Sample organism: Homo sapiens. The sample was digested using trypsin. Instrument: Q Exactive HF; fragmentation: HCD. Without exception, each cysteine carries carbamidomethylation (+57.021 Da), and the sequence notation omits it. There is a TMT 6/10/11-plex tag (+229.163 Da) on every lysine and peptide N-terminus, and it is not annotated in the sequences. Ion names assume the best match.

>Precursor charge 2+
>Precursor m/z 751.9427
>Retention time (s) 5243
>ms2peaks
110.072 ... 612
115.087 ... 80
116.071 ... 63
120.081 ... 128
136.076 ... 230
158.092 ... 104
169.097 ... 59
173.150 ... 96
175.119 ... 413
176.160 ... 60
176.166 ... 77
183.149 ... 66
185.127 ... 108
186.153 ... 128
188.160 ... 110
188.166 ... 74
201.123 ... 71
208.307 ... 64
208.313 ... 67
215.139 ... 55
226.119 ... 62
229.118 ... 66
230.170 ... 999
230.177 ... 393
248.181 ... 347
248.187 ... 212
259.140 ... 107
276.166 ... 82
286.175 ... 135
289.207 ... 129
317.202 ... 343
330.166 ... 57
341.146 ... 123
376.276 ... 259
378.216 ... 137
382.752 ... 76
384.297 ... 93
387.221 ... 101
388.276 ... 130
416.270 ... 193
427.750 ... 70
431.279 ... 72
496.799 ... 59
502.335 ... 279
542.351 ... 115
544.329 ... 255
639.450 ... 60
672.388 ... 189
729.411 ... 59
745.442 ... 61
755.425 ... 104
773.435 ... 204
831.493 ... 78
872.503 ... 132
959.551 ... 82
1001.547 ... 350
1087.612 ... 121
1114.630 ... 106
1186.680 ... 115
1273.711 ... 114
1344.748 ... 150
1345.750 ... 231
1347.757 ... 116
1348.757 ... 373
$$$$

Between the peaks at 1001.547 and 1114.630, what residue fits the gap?
The distance between the peaks is 113.083, which fits the residue mass of leucine or isoleucine (L/I), 113.084.

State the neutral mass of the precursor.
The calculation (m/z − 1.00728) × 2 returns 1501.871 Da.

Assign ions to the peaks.
y1 +R 175.119 | y2 +T 276.166 | y4 +LL 502.335 | y7 +TVE 831.493 | y8 +Q 959.551 | y9 +Q 1087.612 | y10 +V 1186.680 | b1 +S 317.202 | b2 +V 416.270 | b3 +Q 544.329 | b4 +Q 672.388 | b5 +T 773.435 | b6 +V 872.503 | b7 +E 1001.547 | b8 +L 1114.630 | y1-NH3 158.092 | y2-NH3 259.140 | b5-H2O 755.425 | a1 289.207 | a2 388.276 | a5 745.442 | int(TVE) 330.166 | cleaved tag 230.170

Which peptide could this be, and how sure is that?
SVQQTVELLTR 99%

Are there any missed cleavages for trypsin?
The peptide contains none.

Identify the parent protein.
Mediator of RNA polymerase II transcription subunit 20 (MED20, Q9H944), residues 16 to 26.